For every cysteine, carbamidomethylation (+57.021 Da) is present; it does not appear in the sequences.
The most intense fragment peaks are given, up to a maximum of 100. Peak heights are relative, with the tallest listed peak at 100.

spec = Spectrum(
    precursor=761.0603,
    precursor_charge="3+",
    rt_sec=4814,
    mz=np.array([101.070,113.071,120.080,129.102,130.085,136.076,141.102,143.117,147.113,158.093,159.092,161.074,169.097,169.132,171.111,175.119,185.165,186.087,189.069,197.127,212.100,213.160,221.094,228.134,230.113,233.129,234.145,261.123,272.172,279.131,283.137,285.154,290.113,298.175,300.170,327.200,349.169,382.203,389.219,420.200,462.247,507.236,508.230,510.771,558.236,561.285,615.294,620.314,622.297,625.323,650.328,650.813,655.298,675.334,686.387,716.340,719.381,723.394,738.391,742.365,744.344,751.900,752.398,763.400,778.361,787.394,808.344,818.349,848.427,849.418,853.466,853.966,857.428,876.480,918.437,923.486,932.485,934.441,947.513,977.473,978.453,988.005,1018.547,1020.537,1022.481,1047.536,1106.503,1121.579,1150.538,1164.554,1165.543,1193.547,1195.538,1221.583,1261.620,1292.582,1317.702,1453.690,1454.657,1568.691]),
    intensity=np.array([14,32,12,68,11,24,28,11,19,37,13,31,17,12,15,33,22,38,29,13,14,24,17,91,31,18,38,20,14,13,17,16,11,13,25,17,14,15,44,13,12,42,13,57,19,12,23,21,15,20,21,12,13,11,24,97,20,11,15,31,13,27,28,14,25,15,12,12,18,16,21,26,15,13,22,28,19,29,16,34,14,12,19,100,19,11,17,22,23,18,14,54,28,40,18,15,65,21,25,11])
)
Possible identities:
1. GMTQGTPYKPVTPGQLYLDSK 99%
Elemental formula: C102H161N25O32S | Calculated mass: 2280.1460 Da | Share of listed intensity explained: 35% | Cleavages seen: 15 of 20 | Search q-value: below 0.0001 | Measured neutral mass: 2280.159 Da | Order taken from the database: G1-M2, G5-T6, P7-Y8, P10-V11, G14-Q15
Fragment annotation: {"immonium Q": 101.07, "y1-H2O": 129.10, "y1-NH3": 130.09, "immonium Y": 136.08, "y1": 147.11, "a2": 161.07, "b2": 189.07, "y2": 234.15, "int(PGQ)": 283.14, "b3": 290.11, "int(PVT)": 298.18, "y3": 349.17, "int(PYK)": 389.22, "y4": 462.25, "y9(2+)": 510.77, "b6-H2O": 558.24, "y10(2+)": 561.29, "y5": 625.32, "b7-H2O": 655.30, "int(PYKPVT)": 686.39, "y13(2+)": 723.39, "y6": 738.39, "b8-H2O": 818.35, "y15(2+)": 853.47, "y15(2+)+i": 853.97, "y8": 923.49, "y17(2+)": 932.49, "y18-NH3(2+)": 988.01, "y9": 1020.54, "y10": 1121.58, "b12": 1261.62, "y12": 1317.70}

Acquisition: Digestion was done with trypsin. Instrument and fragmentation method: Orbitrap Exploris 480, HCD.